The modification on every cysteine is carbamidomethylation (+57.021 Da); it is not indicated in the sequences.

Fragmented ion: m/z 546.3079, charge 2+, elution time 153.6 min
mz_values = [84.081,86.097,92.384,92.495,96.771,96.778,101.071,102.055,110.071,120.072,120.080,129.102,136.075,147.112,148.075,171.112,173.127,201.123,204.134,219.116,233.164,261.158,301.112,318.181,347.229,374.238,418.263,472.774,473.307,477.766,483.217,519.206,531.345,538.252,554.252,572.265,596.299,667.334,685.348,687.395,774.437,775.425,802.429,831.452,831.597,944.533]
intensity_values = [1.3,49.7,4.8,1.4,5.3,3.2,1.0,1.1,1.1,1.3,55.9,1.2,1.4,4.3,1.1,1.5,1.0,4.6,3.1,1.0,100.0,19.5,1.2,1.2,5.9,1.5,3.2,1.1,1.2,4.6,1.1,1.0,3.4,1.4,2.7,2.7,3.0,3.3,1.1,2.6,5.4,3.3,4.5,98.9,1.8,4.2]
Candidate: FIGGGELASLK (confidence 0.99)
Modifications: none
Formula: C50H82N12O15
Mass error: -0.9 ppm
Bonds covered: 7 of 10
Measured neutral mass: 1090.601 Da
Specificity: one end was not made by the enzyme
Annotation: 84.08 = imm. K-NH3; 86.10 = imm. L/I; 102.06 = imm. E; 120.08 = imm. F; 129.10 = y_1-H2O; 147.11 = y_1; 171.11 = internal-IG; 173.13 = internal-SL-CO; 201.12 = internal-SL; 233.16 = a_2; 261.16 = b_2; 301.11 = internal-GGGE; 318.18 = b_3; 347.23 = y_3; 418.26 = y_4; 472.77 = y_10++; 531.35 = y_5; 774.44 = y_8; 831.45 = y_9; 944.53 = y_10

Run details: Conditions of this sample: organism: Synechococcus; treatment: cyanophage infection. Proteolysis: trypsin. Which instrument and fragmentation? Q Exactive and HCD.